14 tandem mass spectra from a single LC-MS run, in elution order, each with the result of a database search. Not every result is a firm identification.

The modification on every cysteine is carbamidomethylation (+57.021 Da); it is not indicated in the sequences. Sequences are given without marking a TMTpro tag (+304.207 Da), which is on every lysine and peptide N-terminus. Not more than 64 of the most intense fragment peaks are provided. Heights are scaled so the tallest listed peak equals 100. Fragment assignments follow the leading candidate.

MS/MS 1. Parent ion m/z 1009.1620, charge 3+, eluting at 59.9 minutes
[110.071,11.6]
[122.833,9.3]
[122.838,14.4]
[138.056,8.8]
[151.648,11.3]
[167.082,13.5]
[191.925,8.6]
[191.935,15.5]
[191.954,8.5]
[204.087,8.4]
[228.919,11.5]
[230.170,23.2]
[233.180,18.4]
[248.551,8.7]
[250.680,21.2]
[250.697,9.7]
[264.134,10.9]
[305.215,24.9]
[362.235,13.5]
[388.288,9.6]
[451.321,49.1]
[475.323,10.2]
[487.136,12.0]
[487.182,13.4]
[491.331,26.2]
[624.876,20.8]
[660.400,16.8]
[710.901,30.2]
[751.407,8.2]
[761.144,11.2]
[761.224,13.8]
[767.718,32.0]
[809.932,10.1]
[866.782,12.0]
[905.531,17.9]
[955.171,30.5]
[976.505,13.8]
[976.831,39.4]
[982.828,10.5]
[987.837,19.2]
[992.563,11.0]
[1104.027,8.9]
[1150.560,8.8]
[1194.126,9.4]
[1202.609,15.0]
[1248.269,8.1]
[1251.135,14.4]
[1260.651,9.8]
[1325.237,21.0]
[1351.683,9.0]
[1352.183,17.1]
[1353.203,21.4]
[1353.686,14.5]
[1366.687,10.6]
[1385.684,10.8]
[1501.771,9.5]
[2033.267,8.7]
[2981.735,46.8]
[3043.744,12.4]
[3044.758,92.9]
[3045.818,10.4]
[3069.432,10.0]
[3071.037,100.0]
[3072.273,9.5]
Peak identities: whole tag 305.215 | b1 362.235 | y1 451.321 | b2 475.323 | y5^2 624.876 | b4 660.400 | y7^2 710.901 | y9-H3PO4^2 809.932 | prec-H3PO4^3 976.505 | prec-H3PO4^3+i 976.831
Best hit: GLGQM[Oxidation]TTNADT[Phospho]DGDSYKDK (prob. 0.55); GLGQM[Oxidation]T[Phospho]TNADTDGDSYKDK (prob. 0.20); GLGQM[Oxidation]TT[Phospho]NADTDGDSYKDK (prob. 0.10)
Protein match: Beta-adducin (Add2, Q9QYB8)

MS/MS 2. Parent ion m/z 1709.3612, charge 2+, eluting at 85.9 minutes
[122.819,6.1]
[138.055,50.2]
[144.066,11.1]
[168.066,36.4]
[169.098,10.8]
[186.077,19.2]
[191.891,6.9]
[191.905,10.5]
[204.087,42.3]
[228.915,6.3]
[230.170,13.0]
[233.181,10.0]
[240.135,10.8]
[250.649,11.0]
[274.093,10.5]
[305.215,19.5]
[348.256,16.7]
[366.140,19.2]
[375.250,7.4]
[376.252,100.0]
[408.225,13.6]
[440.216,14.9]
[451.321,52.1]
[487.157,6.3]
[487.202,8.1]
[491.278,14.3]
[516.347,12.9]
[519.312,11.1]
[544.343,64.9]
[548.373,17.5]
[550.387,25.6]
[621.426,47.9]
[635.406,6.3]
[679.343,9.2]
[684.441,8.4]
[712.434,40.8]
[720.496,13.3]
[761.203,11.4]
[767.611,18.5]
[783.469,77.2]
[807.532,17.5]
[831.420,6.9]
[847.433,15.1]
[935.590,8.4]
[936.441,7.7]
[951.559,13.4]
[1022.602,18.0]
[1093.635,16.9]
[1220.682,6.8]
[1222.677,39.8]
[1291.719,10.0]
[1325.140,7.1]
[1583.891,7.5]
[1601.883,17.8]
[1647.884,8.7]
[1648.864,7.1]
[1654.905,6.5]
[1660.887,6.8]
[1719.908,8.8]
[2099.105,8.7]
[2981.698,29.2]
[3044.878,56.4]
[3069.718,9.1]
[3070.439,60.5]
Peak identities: internal PA 169.098 | internal APA 240.135 | whole tag 305.215 | a1 348.256 | b1 376.252 | internal PAPAA 408.225 | internal PAAAE 440.216 | y1 451.321 | a3 516.347 | b3 544.343 | y2 550.387 | y3 621.426 | a5 684.441 | b5 712.434 | y4 720.496 | b6 783.469 | y5 807.532 | y6 935.590 | b8 951.559 | b9 1022.602 | b10 1093.635 | y9-H3PO4 1220.682 | b11 1222.677 | y10-H3PO4 1291.719 | y14-H3PO4 1601.883 | b15 1647.884
Best hit: APAPAAPAAAEPQAEAPAAAASS[Phospho]EQSVAVK (prob. 0.45); APAPAAPAAAEPQAEAPAAAAS[Phospho]SEQSVAVK (prob. 0.45)
Protein match: Brain acid soluble protein 1 (Basp1, Q91XV3)

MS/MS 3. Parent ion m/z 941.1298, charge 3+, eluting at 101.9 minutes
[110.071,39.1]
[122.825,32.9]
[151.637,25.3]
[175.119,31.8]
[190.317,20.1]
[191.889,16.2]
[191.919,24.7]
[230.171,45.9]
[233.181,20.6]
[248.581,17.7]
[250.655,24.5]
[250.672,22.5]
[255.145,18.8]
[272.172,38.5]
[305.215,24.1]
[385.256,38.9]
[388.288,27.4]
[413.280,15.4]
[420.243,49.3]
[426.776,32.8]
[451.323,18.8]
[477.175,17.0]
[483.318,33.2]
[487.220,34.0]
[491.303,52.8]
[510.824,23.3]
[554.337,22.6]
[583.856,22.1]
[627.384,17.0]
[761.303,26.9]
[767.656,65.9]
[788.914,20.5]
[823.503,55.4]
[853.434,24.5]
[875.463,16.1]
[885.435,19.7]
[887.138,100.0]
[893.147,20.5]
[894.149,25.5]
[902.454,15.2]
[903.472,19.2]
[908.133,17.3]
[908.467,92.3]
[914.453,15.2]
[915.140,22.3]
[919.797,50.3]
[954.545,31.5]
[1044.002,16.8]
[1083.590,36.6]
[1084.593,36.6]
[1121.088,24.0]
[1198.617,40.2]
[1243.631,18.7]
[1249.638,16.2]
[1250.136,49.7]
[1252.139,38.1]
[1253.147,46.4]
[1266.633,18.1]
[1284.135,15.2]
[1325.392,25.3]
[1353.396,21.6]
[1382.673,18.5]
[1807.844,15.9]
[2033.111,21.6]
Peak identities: y1 175.119 | y2-NH3 255.145 | y2 272.172 | whole tag 305.215 | y3 385.256 | b1 420.243 | b2^2 426.776 | b4^2 510.824 | b5^2 554.337 | y5 627.384 | y7 823.503 | b11-H3PO4^2 885.435 | prec-H3PO4^3 908.467 | prec-CH4SO^3 919.797 | y8 954.545 | y9 1083.590 | y9+i 1084.593 | y10 1198.617 | y12-H3PO4 1382.673
Best hit: DKPASSM[Oxidation]S[Phospho]DDEMPVLEIPR (prob. 0.70); DKPASS[Phospho]M[Oxidation]SDDEMPVLEIPR (prob. 0.25)
Protein match: Transcriptional-regulating factor 1 (Trerf1, Q8BXJ2)

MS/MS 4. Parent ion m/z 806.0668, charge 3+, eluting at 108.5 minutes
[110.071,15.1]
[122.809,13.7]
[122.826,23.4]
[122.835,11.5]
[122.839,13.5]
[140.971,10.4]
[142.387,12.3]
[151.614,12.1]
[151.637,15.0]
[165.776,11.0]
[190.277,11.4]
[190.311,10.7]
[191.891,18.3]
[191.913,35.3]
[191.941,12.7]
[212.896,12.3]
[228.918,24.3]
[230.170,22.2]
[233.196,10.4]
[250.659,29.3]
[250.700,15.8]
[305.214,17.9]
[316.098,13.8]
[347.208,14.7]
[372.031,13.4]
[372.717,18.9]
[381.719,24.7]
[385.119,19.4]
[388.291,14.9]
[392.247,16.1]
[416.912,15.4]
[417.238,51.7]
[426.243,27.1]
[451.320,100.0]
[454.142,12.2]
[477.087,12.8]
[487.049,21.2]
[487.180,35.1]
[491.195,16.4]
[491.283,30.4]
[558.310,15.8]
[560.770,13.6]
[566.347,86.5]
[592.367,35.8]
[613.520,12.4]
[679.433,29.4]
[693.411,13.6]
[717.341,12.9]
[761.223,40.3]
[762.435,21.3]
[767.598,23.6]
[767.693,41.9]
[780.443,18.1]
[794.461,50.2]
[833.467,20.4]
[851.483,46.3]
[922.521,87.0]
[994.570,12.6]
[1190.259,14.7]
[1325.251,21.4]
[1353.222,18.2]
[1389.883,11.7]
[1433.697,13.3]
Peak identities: whole tag 305.214 | b1 392.247 | y1 451.320 | y2 566.347 | b3 592.367 | y3 679.433 | b4 693.411 | b5-H2O 762.435 | b5 780.443 | y4 794.461 | b6-H2O 833.467 | b6 851.483 | b7 922.521 | y6 994.570
Best hit: SSITSAASS[Phospho]MDSLDIDK (prob. 0.65); SSITSAAS[Phospho]SMDSLDIDK (prob. 0.30)
Protein match: Ras association (RalGDS/AF-6) and pleckstrin homology domains 1 (Raph1, F2Z3U3)

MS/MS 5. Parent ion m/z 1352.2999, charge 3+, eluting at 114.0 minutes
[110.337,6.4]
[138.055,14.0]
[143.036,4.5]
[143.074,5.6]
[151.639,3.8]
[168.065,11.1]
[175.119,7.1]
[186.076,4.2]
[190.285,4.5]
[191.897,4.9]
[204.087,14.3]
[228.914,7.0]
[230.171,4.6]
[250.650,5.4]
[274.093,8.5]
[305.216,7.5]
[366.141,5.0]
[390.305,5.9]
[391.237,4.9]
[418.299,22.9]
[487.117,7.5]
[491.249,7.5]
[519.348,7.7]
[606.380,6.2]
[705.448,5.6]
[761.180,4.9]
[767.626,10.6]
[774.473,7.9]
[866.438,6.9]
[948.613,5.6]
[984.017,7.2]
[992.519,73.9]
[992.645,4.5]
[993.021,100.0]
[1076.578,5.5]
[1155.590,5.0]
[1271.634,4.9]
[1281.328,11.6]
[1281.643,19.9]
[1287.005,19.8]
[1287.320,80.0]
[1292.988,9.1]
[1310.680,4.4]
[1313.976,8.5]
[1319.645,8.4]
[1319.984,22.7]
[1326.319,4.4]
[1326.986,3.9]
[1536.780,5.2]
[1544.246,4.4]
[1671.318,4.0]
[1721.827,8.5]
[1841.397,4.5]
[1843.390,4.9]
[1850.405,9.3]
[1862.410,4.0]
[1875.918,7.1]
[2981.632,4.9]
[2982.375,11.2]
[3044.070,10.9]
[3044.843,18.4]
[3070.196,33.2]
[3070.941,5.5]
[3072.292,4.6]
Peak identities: y1 175.119 | whole tag 305.216 | a1 390.305 | b1 418.299 | b2 519.348 | b3 606.380 | b4 705.448 | b5-H3PO4 774.473 | y7 866.438 | y17^2 992.519 | y17^2+i 993.021 | y9 1076.578 | y20-H3PO4^2 1155.590 | y11 1310.680 | prec-H3PO4^3 1319.645 | prec-H3PO4^3+i 1319.984 | y13 1536.780 | b30-H3PO4^2 1841.397
Best hit: ITSVS[Phospho]TGNLCTEEQS[Phospho]PPPRPEAYPIPTQTYTR (prob. 0.65); ITSVST[Phospho]GNLCTEEQS[Phospho]PPPRPEAYPIPTQTYTR (prob. 0.15)
Protein match: Afadin (Afdn, Q9QZQ1)

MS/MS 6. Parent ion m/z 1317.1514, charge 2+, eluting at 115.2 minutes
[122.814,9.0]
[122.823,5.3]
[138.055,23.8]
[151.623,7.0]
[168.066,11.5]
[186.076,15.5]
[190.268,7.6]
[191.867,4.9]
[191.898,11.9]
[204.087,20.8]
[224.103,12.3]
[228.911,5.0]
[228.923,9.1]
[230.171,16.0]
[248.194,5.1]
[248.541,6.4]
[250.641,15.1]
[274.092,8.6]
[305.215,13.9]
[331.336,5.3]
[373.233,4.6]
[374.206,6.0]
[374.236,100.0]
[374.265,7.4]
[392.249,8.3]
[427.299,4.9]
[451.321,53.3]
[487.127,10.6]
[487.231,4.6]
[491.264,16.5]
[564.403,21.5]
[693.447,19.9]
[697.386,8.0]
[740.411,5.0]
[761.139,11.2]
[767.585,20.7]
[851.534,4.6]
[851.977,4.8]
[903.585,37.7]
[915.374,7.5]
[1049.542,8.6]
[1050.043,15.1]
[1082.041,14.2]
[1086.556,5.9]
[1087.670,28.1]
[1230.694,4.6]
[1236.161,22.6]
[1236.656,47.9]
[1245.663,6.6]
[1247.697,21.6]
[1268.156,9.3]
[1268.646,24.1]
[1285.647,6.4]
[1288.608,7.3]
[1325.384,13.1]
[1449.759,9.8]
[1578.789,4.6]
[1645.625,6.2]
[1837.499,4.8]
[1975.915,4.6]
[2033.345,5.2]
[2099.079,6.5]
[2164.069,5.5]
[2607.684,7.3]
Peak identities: whole tag 305.215 | y1 451.321 | y2 564.403 | y3 693.447 | b4-H3PO4 697.386 | y5 903.585 | b7-H3PO4 1086.556 | y7 1087.670 | y8 1247.697 | prec-H3PO4^2 1268.156 | prec-H3PO4^2+i 1268.646 | b9-H3PO4 1288.608 | y10 1449.759 | y11 1578.789
Best hit: S[Phospho]PPEM[Oxidation]LESDCPSPLELK (prob. 0.99)
Share of listed intensity explained: 31% | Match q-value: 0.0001 | Protein match: Dual specificity calcium/calmodulin-dependent 3',5'-cyclic nucleotide phosphodiesterase 1B (Pde1b, Q01065) | Residues the ladder does not order: S1-L6, S8-D9, P11-S12, P13-L14

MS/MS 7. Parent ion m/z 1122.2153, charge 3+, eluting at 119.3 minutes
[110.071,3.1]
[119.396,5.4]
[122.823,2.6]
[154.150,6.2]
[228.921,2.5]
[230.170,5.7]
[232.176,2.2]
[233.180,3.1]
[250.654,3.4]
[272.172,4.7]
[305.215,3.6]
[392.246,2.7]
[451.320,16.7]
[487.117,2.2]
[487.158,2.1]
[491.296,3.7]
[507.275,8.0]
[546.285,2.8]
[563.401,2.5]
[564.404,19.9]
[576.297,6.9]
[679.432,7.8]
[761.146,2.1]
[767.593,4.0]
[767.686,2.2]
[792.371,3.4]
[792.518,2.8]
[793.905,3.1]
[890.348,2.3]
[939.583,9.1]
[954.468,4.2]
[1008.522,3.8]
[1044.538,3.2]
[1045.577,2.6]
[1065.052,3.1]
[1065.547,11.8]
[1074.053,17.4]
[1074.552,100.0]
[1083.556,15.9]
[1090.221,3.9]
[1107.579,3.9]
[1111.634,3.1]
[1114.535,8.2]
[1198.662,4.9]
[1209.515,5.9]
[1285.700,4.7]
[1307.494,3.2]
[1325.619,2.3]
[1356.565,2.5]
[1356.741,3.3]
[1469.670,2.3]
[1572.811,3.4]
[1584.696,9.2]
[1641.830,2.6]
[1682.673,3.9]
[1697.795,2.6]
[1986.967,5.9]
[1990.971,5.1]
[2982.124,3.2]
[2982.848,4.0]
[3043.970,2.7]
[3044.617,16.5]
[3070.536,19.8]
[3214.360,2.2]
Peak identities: Imm-H 110.071 | y2 272.172 | whole tag 305.215 | b12^2 793.905 | y9-H3PO4 954.468 | b7 1008.522 | b8 1107.579
Best hit: ASESITDVHLNDLATSQILPSNESVS[Phospho]PR (prob. 0.30); ASESITDVHLNDLATS[Phospho]QILPSNESVSPR (prob. 0.10); ASESITDVHLNDLATSQILPSNES[Phospho]VSPR (prob. 0.10); ASESITDVHLNDLATSQILPS[Phospho]NESVSPR (prob. 0.05)

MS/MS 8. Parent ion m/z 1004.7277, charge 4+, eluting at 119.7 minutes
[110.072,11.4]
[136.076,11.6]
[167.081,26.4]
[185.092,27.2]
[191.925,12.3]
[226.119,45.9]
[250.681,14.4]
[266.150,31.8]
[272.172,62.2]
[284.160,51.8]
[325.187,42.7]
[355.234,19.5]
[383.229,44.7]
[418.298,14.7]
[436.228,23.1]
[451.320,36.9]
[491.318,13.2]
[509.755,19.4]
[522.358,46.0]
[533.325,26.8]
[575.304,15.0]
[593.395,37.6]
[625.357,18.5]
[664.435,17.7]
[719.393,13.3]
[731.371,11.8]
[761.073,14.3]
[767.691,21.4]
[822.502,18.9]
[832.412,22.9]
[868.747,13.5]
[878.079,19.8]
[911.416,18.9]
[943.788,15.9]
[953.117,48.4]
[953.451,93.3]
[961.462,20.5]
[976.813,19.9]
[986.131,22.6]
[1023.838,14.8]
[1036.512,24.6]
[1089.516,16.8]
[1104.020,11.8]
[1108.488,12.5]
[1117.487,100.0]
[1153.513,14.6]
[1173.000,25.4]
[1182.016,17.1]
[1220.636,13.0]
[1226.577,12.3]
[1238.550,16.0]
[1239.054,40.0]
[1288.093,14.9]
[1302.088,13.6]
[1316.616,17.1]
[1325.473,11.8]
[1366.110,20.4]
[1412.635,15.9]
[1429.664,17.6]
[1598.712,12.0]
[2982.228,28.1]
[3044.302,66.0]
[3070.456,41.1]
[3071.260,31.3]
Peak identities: Imm-H 110.072 | Imm-Y 136.076 | b1 418.298 | y1 451.320 | y2 522.358 | b2 533.325 | y3 593.395 | y4 664.435 | y6 822.502
Best hit: LDGS[Phospho]METTSEIVDSASHDCPLATQTYGTAAAK (prob. 0.50); LDGSMETTSEIVDSASHDCPLATQTY[Phospho]GTAAAK (prob. 0.15); LDGSMET[Phospho]TSEIVDSASHDCPLATQTYGTAAAK (prob. 0.05)

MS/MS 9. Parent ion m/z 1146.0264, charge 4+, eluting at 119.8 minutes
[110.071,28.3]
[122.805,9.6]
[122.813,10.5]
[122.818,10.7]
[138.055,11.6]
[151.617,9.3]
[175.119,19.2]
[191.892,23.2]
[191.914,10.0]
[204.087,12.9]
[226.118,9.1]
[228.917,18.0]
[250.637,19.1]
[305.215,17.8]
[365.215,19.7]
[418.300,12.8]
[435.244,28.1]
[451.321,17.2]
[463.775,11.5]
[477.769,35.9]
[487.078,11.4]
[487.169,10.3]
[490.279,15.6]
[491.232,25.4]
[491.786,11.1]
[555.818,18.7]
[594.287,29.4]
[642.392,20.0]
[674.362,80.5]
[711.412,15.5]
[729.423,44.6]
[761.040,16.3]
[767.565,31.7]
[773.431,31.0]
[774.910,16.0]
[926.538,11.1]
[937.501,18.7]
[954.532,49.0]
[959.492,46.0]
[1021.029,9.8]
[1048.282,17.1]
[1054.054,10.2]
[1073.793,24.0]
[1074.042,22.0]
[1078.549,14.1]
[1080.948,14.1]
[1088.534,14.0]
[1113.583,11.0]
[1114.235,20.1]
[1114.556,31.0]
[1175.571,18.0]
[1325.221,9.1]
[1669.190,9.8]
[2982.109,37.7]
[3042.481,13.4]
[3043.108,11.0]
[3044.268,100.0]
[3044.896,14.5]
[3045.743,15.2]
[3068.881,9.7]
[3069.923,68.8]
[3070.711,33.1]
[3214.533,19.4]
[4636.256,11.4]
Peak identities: Imm-H 110.071 | y1 175.119 | whole tag 305.215 | b4^2 365.215 | b1 418.300 | b6^2 477.769 | y4 490.279 | internal PPNLGD 594.287 | b3 642.392 | y6 674.362 | b4-H2O 711.412 | b4 729.423 | y7 773.431 | a6 926.538 | b6-NH3 937.501 | b6 954.532 | y9 959.492 | y10 1088.534 | y11 1175.571
Best hit: LSHSPQPPNLGDPVEHLS[Phospho]ETSGDS[Phospho]LEAM[Oxidation]SEGEVPSPFAR (prob. 0.20); LSHSPQPPNLGDPVEHLS[Phospho]ETS[Phospho]GDSLEAM[Oxidation]SEGEVPSPFAR (prob. 0.20); LSHSPQPPNLGDPVEHLSETS[Phospho]GDS[Phospho]LEAM[Oxidation]SEGEVPSPFAR (prob. 0.20); LSHSPQPPNLGDPVEHLS[Phospho]ET[Phospho]SGDSLEAM[Oxidation]SEGEVPSPFAR (prob. 0.10)

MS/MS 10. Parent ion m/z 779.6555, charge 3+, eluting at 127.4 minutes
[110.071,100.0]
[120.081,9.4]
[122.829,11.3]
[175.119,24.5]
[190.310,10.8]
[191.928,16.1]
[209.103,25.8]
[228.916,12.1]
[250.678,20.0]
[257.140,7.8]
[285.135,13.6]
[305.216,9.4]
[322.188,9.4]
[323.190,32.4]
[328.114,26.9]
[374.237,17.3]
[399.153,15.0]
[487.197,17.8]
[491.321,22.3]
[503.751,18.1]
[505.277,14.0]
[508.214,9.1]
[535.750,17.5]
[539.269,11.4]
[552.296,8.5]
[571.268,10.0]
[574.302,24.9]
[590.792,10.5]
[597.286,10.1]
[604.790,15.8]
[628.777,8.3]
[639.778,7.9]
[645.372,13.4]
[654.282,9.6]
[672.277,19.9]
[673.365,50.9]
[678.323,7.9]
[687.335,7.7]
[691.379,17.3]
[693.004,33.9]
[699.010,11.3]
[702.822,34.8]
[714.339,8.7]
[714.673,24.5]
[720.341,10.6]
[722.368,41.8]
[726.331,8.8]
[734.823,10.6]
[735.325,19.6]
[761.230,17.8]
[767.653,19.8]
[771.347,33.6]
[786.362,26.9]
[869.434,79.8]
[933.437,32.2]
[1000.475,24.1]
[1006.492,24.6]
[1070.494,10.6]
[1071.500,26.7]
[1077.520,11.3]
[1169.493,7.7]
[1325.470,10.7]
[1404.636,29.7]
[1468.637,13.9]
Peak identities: Imm-H 110.071 | Imm-F 120.081 | y1 175.119 | whole tag 305.216 | y2 322.188 | internal PDD 328.114 | internal PDDA 399.153 | y8-CH4SO^2 503.751 | b2-H3PO4 505.277 | y8^2 535.750 | y9-CH4SO^2 539.269 | y4 552.296 | y9^2 571.268 | y10^2 628.777 | b3-H3PO4 672.277 | y12-CH4SO^2 702.822 | y6-CH4SO 722.368 | y12^2 734.823 | b4-H3PO4 771.347 | y6 786.362 | y7-CH4SO 869.434 | y7 933.437 | y8-CH4SO 1006.492 | y8 1070.494 | b8-H3PO4 1169.493 | y12-CH4SO 1404.636 | y12 1468.637
Best hit: S[Phospho]MS[Phospho]VPDDAHFSM[Oxidation]MVFR (prob. 0.90); S[Phospho]MS[Phospho]VPDDAHFSMM[Oxidation]VFR (prob. 0.05)
Share of listed intensity explained: 51% | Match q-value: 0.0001 | Protein match: SH3 and multiple ankyrin repeat domains protein 1 (Shank1, D3YZU1) | Residues the ladder does not order: S1-V4, P5-D6, S11-M12, M13-V14

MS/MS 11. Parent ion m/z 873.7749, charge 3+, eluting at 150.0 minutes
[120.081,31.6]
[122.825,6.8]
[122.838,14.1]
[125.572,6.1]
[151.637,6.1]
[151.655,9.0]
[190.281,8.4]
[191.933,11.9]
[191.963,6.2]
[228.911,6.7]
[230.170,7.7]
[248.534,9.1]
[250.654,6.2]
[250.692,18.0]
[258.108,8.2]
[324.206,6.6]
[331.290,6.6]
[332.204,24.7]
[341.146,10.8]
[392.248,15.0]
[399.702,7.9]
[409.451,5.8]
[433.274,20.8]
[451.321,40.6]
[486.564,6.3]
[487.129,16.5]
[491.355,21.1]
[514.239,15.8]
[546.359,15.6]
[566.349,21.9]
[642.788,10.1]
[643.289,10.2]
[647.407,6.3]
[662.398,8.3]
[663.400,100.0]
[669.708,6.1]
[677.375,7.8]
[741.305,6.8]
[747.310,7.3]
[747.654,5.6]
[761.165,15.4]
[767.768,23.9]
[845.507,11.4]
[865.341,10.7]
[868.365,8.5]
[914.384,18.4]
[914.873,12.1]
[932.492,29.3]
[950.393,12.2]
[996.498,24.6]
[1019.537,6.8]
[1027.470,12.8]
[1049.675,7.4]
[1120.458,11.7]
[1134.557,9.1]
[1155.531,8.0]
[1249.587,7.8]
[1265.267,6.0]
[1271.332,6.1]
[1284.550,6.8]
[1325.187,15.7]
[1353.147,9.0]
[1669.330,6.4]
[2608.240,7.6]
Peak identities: y6^2 399.702 | b5 914.384 | y8 996.498 | b6 1027.470 | b7 1155.531
Best hit: TS[Phospho]PEDLQELLLPTPLEM[Oxidation]HR (prob. 0.75); T[Phospho]SPEDLQELLLPTPLEM[Oxidation]HR (prob. 0.15)
Protein match: Glutamate receptor interacting protein 2 (Grip2, G3XA20)

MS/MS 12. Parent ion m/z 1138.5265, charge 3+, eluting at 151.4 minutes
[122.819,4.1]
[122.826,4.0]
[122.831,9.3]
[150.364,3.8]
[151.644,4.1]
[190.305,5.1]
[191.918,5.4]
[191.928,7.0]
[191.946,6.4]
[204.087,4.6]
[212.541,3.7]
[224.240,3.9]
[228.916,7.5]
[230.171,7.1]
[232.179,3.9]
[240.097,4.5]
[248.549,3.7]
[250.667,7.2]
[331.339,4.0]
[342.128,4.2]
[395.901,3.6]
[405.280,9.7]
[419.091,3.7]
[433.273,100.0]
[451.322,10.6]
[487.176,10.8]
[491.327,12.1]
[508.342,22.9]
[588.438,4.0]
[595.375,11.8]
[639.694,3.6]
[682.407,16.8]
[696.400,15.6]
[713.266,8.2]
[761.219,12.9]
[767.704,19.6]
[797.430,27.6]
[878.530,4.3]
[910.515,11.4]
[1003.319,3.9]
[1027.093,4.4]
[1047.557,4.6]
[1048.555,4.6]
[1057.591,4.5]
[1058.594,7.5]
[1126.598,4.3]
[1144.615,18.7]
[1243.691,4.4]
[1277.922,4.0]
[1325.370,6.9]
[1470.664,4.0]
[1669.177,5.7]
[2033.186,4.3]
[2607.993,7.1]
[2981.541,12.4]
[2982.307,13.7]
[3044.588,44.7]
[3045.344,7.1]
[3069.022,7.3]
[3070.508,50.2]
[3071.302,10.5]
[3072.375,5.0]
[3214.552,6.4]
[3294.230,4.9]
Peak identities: internal PED 342.128 | a1 405.280 | b1 433.273 | y1 451.322 | y2 508.342 | y3 595.375 | y4 682.407 | b4-H3PO4 696.400 | y5 797.430 | y6 910.515 | y7 1057.591 | y8-H2O 1126.598 | y8 1144.615 | y9 1243.691
Best hit: QPPS[Phospho]PQGS[Phospho]PEDDTLEQVSFLDSSGK (prob. 0.80); QPPS[Phospho]PQGSPEDDT[Phospho]LEQVSFLDSSGK (prob. 0.05)
Protein match: 480-kDa ankyrinG (Ank3, W6PPR4)

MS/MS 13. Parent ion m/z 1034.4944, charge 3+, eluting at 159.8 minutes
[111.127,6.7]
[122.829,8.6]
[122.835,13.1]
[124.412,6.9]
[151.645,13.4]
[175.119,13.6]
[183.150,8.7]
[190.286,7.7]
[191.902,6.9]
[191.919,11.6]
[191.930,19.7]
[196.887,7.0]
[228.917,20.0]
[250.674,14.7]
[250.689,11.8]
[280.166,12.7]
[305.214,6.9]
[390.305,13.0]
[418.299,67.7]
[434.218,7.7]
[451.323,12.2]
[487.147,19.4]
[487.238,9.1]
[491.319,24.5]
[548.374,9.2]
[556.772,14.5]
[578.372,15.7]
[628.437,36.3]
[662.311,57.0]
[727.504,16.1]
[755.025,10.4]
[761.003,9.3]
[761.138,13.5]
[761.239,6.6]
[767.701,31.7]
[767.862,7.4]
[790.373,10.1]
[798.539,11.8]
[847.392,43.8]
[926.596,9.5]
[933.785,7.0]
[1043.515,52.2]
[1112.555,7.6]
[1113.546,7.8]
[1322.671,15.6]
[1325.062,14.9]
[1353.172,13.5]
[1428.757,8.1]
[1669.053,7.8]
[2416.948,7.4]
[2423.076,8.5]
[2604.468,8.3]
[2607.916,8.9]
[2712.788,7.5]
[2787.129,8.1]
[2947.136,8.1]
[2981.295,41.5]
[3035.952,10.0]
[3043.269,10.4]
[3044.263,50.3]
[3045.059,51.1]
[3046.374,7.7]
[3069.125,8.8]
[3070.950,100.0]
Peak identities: y1 175.119 | whole tag 305.214 | a1 390.305 | b1 418.299 | y4 434.218 | y11-H3PO4^2 556.772 | b3 628.437 | y6 662.311 | b4 727.504 | y7 790.373 | b5 798.539 | y8 847.392 | b6 926.596 | y10 1043.515 | y13-H3PO4 1322.671
Best hit: IPIVAQNSEEES[Phospho]PLS[Phospho]PVGQPMGMAR (prob. 0.55); IPIVAQNS[Phospho]EEESPLS[Phospho]PVGQPMGMAR (prob. 0.40)
Protein match: Protein piccolo (Pclo, Q9QYX7)

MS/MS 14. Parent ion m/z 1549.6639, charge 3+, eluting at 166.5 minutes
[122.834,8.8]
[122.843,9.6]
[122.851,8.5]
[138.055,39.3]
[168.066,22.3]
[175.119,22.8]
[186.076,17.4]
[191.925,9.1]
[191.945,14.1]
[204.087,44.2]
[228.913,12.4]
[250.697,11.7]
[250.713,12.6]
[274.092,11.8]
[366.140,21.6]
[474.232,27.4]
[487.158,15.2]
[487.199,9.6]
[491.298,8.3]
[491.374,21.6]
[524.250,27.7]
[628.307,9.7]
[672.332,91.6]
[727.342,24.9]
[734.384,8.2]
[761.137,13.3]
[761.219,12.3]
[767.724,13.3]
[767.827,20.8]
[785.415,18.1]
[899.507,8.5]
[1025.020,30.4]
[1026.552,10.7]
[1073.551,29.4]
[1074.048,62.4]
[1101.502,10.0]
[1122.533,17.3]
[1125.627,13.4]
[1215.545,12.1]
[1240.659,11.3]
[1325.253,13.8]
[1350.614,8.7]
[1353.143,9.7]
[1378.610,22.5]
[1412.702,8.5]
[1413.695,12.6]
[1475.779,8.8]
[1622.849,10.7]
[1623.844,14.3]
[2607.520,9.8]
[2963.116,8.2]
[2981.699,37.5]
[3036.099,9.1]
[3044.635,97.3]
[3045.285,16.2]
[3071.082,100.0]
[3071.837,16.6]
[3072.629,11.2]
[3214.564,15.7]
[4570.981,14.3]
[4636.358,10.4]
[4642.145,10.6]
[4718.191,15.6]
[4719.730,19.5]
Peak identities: y1 175.119 | y4 474.232 | y6 672.332 | b3 727.342 | y7 785.415 | y19-H3PO4^2 1025.020 | y9 1026.552 | y20-H3PO4^2 1073.551 | y20-H3PO4^2+i 1074.048 | b6 1101.502 | y20^2 1122.533 | y10 1125.627 | b7 1215.545 | y11 1240.659 | a8 1350.614 | b8 1378.610 | y13 1412.702 | y13+i 1413.695 | y15 1622.849 | y15+i 1623.844
Best hit: DCFPYNNYPDS[Phospho]DDDTEAPPPYS[Phospho]PIGDDVQLLPTPSDR (prob. 0.65); DCFPYNNYPDSDDDT[Phospho]EAPPPYS[Phospho]PIGDDVQLLPTPSDR (prob. 0.20)
Protein match: Rho GTPase-activating protein 5 (Arhgap5, P97393)

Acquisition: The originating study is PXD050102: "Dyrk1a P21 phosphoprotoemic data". Sample origin: Mus musculus. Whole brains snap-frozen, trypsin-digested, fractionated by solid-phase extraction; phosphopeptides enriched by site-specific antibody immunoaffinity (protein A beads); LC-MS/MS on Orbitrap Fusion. Proteins were cut into peptides with trypsin. Tandem mass spectra were obtained on Orbitrap Fusion by means of HCD fragmentation.